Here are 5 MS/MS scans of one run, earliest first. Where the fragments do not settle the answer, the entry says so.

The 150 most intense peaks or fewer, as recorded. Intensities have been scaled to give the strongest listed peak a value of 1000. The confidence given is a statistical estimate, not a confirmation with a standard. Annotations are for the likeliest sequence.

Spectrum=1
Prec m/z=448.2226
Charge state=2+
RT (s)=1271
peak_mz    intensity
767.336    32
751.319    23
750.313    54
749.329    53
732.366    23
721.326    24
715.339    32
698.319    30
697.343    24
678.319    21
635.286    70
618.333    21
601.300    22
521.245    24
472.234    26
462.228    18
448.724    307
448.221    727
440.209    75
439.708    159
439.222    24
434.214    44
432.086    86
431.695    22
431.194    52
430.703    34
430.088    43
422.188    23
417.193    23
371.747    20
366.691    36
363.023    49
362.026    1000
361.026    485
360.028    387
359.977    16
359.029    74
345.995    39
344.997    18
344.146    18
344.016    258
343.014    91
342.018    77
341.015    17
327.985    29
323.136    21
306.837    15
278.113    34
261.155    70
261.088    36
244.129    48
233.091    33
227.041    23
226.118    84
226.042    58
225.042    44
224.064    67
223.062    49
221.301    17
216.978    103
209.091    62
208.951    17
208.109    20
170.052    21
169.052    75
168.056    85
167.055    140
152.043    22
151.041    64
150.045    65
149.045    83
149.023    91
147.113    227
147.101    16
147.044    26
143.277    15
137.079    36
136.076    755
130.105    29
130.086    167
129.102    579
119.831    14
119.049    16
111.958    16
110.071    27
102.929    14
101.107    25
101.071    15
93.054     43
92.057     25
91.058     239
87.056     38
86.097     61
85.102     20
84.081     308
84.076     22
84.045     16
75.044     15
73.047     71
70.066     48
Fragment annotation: 84.081 imm K-NH3 | 87.056 imm N | 101.107 imm K | 129.102 y1-H2O | 130.086 y1-NH3 | 130.105 y1-H2O isotope | 136.076 imm Y | 137.079 imm Y isotope | 147.113 y1 | 244.129 y2-NH3 | 261.088 b2-NH3 | 261.155 y2 | 278.113 b2 | 366.691 y6 2+ | 417.193 b3-NH3 | 434.214 b3 | 439.222 prec-H2O 2+ | 439.708 prec-NH3 2+ | 440.209 prec-NH3 2+ isotope | 448.221 prec 2+ | 448.724 prec 2+ isotope | 462.228 y4 | 521.245 b4 | 601.300 y5-NH3 | 618.333 y5 | 635.286 b5 | 715.339 y6-NH3 | 732.366 y6 | 749.329 b6
Best match: YNRSNNK (firm, 99%)

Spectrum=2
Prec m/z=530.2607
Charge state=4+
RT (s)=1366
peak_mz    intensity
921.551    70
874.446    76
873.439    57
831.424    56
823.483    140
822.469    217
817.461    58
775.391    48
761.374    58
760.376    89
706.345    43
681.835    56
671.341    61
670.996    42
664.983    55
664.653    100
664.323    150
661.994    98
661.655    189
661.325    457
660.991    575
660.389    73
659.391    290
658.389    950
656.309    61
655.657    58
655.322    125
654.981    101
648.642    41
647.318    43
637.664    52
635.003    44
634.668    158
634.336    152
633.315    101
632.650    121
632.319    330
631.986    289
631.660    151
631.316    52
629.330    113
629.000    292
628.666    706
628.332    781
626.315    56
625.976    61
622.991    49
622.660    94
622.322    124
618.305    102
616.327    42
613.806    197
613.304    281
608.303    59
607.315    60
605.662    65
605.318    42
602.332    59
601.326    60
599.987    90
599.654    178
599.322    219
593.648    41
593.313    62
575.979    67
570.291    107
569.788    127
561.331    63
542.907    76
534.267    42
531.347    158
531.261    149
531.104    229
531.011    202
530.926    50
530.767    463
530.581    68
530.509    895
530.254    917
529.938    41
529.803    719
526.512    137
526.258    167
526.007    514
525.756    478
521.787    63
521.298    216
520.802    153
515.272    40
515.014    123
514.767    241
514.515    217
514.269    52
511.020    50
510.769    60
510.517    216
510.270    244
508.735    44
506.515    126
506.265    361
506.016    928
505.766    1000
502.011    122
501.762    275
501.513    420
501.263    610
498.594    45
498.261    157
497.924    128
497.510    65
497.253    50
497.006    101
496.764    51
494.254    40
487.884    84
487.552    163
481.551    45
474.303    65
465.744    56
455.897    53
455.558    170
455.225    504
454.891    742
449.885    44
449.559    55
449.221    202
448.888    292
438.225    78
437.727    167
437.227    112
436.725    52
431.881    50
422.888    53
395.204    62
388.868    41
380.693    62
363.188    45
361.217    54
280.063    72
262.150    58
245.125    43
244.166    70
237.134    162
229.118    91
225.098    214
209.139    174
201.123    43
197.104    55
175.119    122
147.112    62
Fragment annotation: none made
Best match: unidentified

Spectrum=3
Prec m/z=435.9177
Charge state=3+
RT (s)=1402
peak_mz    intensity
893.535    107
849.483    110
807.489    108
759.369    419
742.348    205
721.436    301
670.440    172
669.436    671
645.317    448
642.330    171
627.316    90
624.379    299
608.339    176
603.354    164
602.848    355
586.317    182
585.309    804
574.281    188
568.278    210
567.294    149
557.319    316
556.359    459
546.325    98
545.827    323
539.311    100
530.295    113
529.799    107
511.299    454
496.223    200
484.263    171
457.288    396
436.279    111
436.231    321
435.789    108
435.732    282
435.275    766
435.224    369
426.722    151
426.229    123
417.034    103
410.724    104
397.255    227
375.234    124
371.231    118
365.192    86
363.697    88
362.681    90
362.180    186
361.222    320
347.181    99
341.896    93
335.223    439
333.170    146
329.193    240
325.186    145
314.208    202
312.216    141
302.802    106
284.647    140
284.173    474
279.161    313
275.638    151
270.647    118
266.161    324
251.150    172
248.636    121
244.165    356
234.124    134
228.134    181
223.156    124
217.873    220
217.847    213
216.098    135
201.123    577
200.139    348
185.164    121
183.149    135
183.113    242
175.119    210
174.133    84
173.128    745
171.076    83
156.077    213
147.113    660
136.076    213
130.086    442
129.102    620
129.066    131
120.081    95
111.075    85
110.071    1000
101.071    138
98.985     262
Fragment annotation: 110.071 imm H | 111.075 imm H isotope | 129.102 y1-H2O | 130.086 y1-NH3 | 147.113 y1 | 216.098 b2 | 248.636 b5-H2O 2+ | 266.161 y2-H2O | 284.173 y2 | 284.647 b6-NH3 2+ | 325.186 int PLN | 333.170 b7-NH3 2+ | 361.222 y6 2+ | 365.192 int NIH | 397.255 y3 | 511.299 y4 | 545.827 y10 2+ | 546.325 y10 2+ isotope | 557.319 a6 | 567.294 b6-H2O | 568.278 b6-NH3 | 585.309 b6 | 586.317 b6 isotope | 602.848 y11 2+ | 603.354 y11 2+ isotope | 624.379 y5 | 721.436 y6 | 849.483 y8
Best match: TNAR(+14.02)GAPLNIHK (good, 85%)

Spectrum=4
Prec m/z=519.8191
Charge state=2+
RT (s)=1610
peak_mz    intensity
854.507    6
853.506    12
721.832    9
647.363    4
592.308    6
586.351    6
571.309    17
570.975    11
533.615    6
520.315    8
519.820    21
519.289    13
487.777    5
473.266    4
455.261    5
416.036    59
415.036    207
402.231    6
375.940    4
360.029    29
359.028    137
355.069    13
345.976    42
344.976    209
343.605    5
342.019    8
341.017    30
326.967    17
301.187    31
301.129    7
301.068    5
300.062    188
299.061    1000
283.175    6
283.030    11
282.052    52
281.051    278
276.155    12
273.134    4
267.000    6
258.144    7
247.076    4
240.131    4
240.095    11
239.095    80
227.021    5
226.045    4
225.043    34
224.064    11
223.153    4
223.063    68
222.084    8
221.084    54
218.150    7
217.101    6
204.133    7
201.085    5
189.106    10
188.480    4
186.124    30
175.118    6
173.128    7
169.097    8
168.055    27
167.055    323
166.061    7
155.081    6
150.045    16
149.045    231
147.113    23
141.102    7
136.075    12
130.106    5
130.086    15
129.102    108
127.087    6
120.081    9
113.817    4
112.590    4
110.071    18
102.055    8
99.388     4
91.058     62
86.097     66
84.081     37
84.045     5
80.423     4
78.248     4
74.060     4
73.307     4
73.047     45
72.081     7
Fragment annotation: 74.060 imm T | 84.081 imm K-NH3 | 86.097 imm L/I | 129.102 y1-H2O | 130.086 y1-NH3 | 130.106 y1-H2O isotope | 147.113 y1 | 169.097 b2-NH3 | 186.124 b2 | 204.133 y2 | 283.175 y3-H2O | 301.187 y3 | 402.231 y4 | 455.261 y5-H2O | 473.266 y5 | 519.820 prec 2+ | 586.351 y6 | 853.506 y9 | 854.507 y9 isotope
Best match: GKGPILATPGK (tentative, 40%)

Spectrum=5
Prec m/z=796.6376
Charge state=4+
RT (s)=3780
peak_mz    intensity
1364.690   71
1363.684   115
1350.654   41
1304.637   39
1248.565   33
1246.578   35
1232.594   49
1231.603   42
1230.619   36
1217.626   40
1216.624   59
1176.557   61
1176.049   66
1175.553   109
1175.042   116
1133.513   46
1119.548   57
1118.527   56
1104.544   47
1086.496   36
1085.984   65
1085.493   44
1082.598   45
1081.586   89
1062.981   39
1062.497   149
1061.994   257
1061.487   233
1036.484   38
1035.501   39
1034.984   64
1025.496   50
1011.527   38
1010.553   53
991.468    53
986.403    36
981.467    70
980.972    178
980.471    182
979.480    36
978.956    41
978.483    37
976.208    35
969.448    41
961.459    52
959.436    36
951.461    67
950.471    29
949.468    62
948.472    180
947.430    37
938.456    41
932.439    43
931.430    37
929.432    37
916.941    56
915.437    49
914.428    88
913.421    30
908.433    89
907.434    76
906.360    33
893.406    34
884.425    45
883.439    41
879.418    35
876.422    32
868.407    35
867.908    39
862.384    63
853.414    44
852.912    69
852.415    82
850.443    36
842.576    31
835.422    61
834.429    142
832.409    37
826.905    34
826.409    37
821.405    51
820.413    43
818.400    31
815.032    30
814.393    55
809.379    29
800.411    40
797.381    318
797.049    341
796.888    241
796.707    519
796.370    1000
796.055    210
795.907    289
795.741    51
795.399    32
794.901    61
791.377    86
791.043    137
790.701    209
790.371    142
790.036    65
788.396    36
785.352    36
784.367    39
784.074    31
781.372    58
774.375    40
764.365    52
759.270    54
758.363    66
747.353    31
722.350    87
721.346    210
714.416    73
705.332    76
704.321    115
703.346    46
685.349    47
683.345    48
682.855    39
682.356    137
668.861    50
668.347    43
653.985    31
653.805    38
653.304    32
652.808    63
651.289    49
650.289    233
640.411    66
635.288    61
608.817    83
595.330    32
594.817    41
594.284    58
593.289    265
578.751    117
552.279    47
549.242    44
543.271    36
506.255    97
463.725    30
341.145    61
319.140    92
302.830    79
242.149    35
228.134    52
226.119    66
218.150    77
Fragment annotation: 226.119 int PQ | 228.134 int LN | 242.149 int LQ | 341.145 int PQD | 506.255 y5 | 543.271 b9-H2O 2+ | 549.242 b4 | 552.279 b9 2+ | 593.289 y6 | 608.817 b10 2+ | 650.289 b5 | 651.289 b5 isotope | 682.356 b11 2+ | 682.855 b11 2+ isotope | 703.346 y7-H2O | 704.321 y7-NH3 | 714.416 int PDKIIF | 721.346 y7 | 722.350 y7 isotope | 747.353 b6 | 774.375 y21 3+ | 794.901 b13 2+ | 795.399 b13 2+ isotope | 821.405 b21 3+ | 834.429 y8 | 852.415 b14 2+ | 852.912 b14 2+ isotope | 853.414 b14 2+ 2nd isotope | 862.384 b7 | 908.433 b15-NH3 2+ | 916.941 b15 2+ | 931.430 y9-NH3 | 932.439 y9-NH3 isotope | 948.472 y9 | 949.468 y9 isotope | 950.471 y9 2nd isotope | 951.461 b16-H2O 2+ | 1061.487 b18 2+ | 1061.994 b18 2+ isotope | 1062.497 b18 2+ 2nd isotope | 1175.042 b20 2+ | 1175.553 b20 2+ isotope | 1176.049 b20 2+ 2nd isotope | 1176.557 b20 2+ 3rd isotope | 1216.624 b10 | 1217.626 b10 isotope | 1231.603 b21 2+ | 1246.578 y12-NH3 | 1350.654 y13 | 1363.684 b11 | 1364.690 b11 isotope
Best match: RNDYTPDKIIFPQDESSDLNLQSGNSTK selected as M+1 (firm, 99%)

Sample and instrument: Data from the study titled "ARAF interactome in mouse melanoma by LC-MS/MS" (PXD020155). The analysed material came from Mus musculus. Conditions of this sample: strain: NRAS-mutated mouse melanoma cells; material: cultured melanoma cells; medium: HAM F-12 with 10% fetal bovine serum; extract: anti-ARAF immunoprecipitation, on-bead tryptic digest. Protein digestion was performed with trypsin. Instrument: Q Exactive HF-X, HCD.